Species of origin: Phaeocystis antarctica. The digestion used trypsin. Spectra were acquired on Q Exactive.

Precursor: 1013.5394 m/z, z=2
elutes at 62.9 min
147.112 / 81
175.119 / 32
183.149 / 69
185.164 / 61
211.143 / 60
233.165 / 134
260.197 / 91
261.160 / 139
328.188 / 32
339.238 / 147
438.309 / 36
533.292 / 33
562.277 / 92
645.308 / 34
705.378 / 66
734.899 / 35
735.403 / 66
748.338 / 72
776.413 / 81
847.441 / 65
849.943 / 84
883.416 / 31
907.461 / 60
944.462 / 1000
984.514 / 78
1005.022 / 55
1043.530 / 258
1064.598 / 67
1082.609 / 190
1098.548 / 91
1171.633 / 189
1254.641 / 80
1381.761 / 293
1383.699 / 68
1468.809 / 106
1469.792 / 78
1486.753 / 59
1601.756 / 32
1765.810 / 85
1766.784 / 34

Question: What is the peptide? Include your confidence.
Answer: VLDTESPIKVPVGEGC[+57.0215]LGR
Posterior probability: 0.99
Alternatives: none

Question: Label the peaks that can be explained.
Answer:
y1	175.119
y5	562.277
y7	748.338
y9	944.462
y10	1043.530
y11	1171.633
y13	1381.761
y14	1468.809
y14++	734.899
y16++	849.943
y17++	907.461
b3	328.188
b6	645.308
b10	1082.609
b10-H2O	1064.598
b10-NH3++	533.292
a2	185.164
parent-NH3++	1005.022
int. PI-CO	183.149
int. PI	211.143
int. PIK	339.238
int. PIKV	438.309
Probably co-isolated: FLYSMEGVNHAAATSGEIK, 2+, precursor 1012.99. Ions: y1 147.112, y2 260.197, b2 261.160, y7 705.378, y8 776.413, y10 984.514, y11 1098.548, y13 1254.641, y16 1601.756